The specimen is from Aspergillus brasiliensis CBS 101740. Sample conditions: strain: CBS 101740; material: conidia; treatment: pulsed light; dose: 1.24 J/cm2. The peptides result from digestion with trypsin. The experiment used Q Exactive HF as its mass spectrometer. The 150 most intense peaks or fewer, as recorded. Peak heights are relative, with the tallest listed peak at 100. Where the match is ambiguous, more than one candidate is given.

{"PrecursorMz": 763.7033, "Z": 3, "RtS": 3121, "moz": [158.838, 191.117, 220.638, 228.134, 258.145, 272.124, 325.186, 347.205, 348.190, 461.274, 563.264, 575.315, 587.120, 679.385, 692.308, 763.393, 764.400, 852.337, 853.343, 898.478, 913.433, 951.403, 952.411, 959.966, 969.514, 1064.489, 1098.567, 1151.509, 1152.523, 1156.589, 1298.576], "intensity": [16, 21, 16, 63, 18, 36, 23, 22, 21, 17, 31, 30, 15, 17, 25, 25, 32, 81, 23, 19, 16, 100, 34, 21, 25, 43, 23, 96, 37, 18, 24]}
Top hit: KPITEISEAEYDSM[+15.9949]FAINSK
Match confidence: fairly confident
Modified residues: oxidation on M14
Chemical formula: C100H157N23O36S
Error: -0.1 ppm
Share of listed intensity explained: 16%
Bond coverage: 7 of 19
Organism: Aspergillus brasiliensis
Residues whose order the peaks leave open: K1-E8, Y11-D12, S13-M14, F15-A16, N18-K20
Annotated peaks: 258.145 -> y5-NH3^2, 348.190 -> y3, 461.274 -> y4, 679.385 -> y6, 898.478 -> b8, 913.433 -> y8, 969.514 -> b9, 1098.567 -> b10